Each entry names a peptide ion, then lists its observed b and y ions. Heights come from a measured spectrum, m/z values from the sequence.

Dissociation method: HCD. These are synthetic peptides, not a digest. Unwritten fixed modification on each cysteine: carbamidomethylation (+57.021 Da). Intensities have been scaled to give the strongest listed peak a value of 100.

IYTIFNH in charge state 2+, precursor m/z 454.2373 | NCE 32
156.077	100	y1
270.120	55	y2
277.155	13	b2
417.188	66	y3
530.272	18	y4
631.320	49	y5
794.383	17	y6

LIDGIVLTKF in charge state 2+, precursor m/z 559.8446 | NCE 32
166.086	10	y1
227.175	34	b2
294.181	33	y2
342.202	8	b3
395.229	33	y3
399.224	23	b4
508.313	27	y4
512.308	4	b5
607.381	29	y5
611.376	5	b6
720.465	3	y6
777.487	21	y7
892.514	100	y8
1005.598	15	y9

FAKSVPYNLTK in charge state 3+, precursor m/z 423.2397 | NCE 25
147.113	10	y1
219.113	7	b2
248.160	17	y2
267.158	1	b5++
315.684	21	b6++
347.208	5	b3
361.245	14	y3
368.205	100	y6++
434.240	9	b4
454.237	2	b8++
475.287	47	y4
525.303	8	y9++
533.308	36	b5
560.822	10	y10++
630.361	5	b6
638.351	46	y5
735.404	55	y6
793.424	4	b7
834.472	1	y7
907.467	2	b8
921.504	6	y8

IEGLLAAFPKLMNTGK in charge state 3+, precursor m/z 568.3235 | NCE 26
204.134	1	y2
243.134	21	b2
300.155	7	b3
413.239	2	b4
444.752	3	y8++
518.286	2	y9++
553.805	3	y10++
589.324	12	y11++
645.866	19	y12++
702.408	4	y13++
730.918	100	y14++
795.440	43	y15++
888.497	12	y8
1035.566	5	y9
1106.603	4	y10
1177.640	3	y11

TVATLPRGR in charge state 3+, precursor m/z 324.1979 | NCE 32
175.119	9	y1
201.123	8	b2
232.140	7	y2
243.151	16	y4++
272.160	3	b3
299.693	9	y5++
350.217	18	y6++
385.735	100	y7++
435.269	14	y8++
485.294	19	y4
486.292	4	b5
598.378	5	y5
699.426	3	y6
770.463	1	y7

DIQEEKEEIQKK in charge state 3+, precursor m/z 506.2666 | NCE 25
147.113	4	y1
229.118	13	b2
258.679	2	y4++
275.208	1	y2
323.200	1	y5++
357.177	4	b3
387.721	1	y6++
403.266	3	y3
451.769	4	y7++
516.290	6	y8++
516.350	2	y4
580.812	25	y9++
644.841	100	y10++
701.383	10	y11++
774.436	2	y6
1001.442	1	b8

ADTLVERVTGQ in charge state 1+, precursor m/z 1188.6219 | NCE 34
147.076	3	y1
187.071	2	b2
204.098	2	y2
288.119	22	b3
305.146	3	y3
401.203	24	b4
500.271	16	b5
560.315	27	y5
629.314	6	b6
689.358	4	y6
785.415	16	b7
788.426	3	y7
884.484	2	b8
901.510	4	y8
985.531	7	b9
1002.558	100	y9
1042.553	8	b10
1117.585	1	y10